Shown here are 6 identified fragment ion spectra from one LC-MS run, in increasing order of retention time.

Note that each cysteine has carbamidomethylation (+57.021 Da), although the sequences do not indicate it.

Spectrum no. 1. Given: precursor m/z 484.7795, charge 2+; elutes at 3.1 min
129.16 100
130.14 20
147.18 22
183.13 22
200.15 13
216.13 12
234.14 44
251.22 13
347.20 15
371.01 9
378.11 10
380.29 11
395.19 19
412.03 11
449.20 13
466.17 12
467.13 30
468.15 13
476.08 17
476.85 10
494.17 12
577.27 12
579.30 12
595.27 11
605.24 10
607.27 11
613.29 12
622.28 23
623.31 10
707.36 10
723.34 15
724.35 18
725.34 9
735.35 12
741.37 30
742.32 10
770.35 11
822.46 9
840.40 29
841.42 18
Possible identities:
  KVQEHLSK | confident
Formula: C42H73N13O13 | Matched intensity: 66% | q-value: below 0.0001 | Stretches of unproven order: E4-H5
Peaks accounted for: 147.18 is y1; 234.14 is y2; 347.20 is y3; 613.29 is y5; 741.37 is y6; 840.40 is y7; 622.28 is b5; 735.35 is b6; 822.46 is b7; 129.16 is y1-H2O; 216.13 is y2-H2O; 595.27 is y5-H2O; 723.34 is y6-H2O; 724.35 is y6-NH3; 605.24 is b5-NH3; 200.15 is a2; 707.36 is a6; 467.13 is b4-H2O or y4-NH3; 623.31 is b5 13C; 725.34 is y6-NH3 13C; 742.32 is y6 13C; 841.42 is y7 13C

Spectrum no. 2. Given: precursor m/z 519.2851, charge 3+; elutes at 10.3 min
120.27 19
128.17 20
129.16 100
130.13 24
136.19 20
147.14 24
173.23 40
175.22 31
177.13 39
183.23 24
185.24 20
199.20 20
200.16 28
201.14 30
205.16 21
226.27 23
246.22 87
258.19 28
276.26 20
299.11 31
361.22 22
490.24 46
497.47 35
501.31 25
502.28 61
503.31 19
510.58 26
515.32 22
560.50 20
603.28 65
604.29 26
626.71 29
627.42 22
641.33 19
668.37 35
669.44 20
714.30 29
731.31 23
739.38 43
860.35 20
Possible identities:
  KKPLTQEQLEDAR | confident
Formula: C66H114N20O23 | Matched intensity: 35% | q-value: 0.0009 | Stretches of unproven order: P3-Q6
Peaks accounted for: 175.22 is y1; 246.22 is y2; 361.22 is y3; 490.24 is y4; 603.28 is y5; 731.31 is y6; 860.35 is y7; 129.16 is b2(2+); 641.33 is y11-H2O(2+); 604.29 is y5 13C

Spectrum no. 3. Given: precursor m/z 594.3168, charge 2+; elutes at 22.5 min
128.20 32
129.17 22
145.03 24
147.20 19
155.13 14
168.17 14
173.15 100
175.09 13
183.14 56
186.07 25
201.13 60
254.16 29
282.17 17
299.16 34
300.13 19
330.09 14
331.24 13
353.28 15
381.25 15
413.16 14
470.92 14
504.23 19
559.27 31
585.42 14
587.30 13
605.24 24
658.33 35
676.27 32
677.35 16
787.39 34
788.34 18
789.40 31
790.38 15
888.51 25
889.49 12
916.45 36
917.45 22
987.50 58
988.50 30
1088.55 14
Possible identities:
  VTAEEVNNALK | confident
Formula: C50H86N14O19 | Matched intensity: 55% | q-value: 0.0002 | Stretches of unproven order: A9-L10
Peaks accounted for: 147.20 is y1; 331.24 is y3; 559.27 is y5; 658.33 is y6; 787.39 is y7; 916.45 is y8; 987.50 is y9; 1088.55 is y10; 201.13 is b2; 183.14 is b2-H2O; 254.16 is b3-H2O; 173.15 is a2; 585.42 is precursor-H2O(2+); 788.34 is y7 13C; 917.45 is y8 13C; 988.50 is y9 13C

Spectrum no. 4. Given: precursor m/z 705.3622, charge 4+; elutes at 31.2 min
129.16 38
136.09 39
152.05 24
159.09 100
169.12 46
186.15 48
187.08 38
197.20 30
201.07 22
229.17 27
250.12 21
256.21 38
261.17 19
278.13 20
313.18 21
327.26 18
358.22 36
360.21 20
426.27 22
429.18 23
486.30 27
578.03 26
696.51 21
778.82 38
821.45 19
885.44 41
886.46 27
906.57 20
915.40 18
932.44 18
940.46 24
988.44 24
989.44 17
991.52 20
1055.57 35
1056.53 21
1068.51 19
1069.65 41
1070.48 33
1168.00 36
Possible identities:
  SVGQIPVYYSHLNTGRPYNADKPNK | probable
Formula: C126H192N36O38 | Matched intensity: 43% | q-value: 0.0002 | Stretches of unproven order: S1-I5, P6-V7, S10-D21, N24-K25
Peaks accounted for: 261.17 is y2; 358.22 is y3; 486.30 is y4; 906.57 is y16(2+); 988.44 is y17(2+); 1069.65 is y18(2+); 1168.00 is y20(2+); 821.45 is b22(3+); 129.16 is y1-H2O; 932.44 is y8-NH3; 169.12 is b2-H2O; 159.09 is a2; 778.82 is y20(3+) or b21(3+); 136.09 is Y immonium

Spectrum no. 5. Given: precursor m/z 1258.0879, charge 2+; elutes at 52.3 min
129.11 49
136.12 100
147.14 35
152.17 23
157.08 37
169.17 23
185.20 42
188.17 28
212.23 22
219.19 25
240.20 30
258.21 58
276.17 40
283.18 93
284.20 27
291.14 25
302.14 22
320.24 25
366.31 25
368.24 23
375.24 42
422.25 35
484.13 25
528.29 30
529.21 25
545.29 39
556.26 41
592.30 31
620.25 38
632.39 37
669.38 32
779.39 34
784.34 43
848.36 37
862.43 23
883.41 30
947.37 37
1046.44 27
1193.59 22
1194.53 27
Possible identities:
  AM[Oxidation]TYHLDVVSAEQQM[Oxidation]FSGLVEK | probable
Formula: C109H171N27O37S2 | Matched intensity: 46% | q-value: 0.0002 | Stretches of unproven order: A1-M2, Y4-H5, L6-D7, S10-M15, G18-L19
Peaks accounted for: 147.14 is y1; 276.17 is y2; 375.24 is y3; 545.29 is y5; 632.39 is y6; 779.39 is y7; 219.19 is b2; 320.24 is b3; 620.25 is b5; 848.36 is b7; 947.37 is b8; 1046.44 is b9; 129.11 is y1-H2O; 528.29 is y5-NH3; 302.14 is b3-H2O; 592.30 is a5; 136.12 is Y immonium

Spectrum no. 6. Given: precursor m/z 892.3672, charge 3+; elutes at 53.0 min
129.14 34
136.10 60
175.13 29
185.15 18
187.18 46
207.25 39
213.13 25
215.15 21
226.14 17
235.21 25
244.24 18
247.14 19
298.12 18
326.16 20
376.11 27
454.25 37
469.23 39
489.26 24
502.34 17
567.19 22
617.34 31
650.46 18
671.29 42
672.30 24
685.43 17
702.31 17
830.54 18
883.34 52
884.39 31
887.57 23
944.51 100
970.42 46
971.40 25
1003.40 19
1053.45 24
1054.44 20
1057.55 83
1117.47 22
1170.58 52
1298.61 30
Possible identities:
  AYENSFSGNQDVM[Oxidation]VM[Oxidation]SPDSDFFR | probable
Formula: C114H163N29O42S2 | Matched intensity: 36% | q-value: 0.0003 | Stretches of unproven order: A1-V14, M15-S16, P17-D18, S19-D20
Peaks accounted for: 175.13 is y1; 469.23 is y3; 671.29 is y5; 883.34 is y7; 1117.47 is y9; 1003.40 is b18(2+); 567.19 is y4-NH3; 207.25 is a2; 235.21 is y3(2+) or b2; 970.42 is y8 or b9; 136.10 is Y immonium; 672.30 is y5 13C; 884.39 is y7 13C

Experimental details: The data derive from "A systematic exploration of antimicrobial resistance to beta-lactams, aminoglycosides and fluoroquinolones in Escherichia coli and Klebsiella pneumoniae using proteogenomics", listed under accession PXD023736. Species of origin: Escherichia coli. Sample conditions: material: cell pellet; medium: Mueller-Hinton II broth; time: overnight culture. The peptides result from digestion with trypsin. Spectra were acquired by HCD fragmentation; the instrument was Orbitrap Fusion Lumos. MS2 resolution: low (0.5 m/z tolerance).